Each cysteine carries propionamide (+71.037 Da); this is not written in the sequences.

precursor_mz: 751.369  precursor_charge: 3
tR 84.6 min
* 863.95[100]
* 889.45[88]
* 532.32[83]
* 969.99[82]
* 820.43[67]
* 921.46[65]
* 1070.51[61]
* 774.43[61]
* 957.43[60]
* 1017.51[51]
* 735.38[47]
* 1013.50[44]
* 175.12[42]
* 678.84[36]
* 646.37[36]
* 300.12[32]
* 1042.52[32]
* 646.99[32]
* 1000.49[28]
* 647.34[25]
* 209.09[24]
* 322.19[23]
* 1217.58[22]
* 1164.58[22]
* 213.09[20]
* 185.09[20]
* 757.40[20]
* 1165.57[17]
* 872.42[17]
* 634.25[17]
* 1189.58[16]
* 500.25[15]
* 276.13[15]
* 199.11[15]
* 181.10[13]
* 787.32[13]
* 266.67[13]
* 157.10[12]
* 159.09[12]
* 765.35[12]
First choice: no reliable match

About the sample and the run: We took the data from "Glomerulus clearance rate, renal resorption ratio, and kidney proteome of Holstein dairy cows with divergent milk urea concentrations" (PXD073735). Material from Bos taurus was analysed. Conditions of this sample: strain: German Holstein; material: kidney cortex and medulla; medium: total mixed ration, 15% crude protein. Digest: trypsin. These spectra were measured on Q Exactive HF.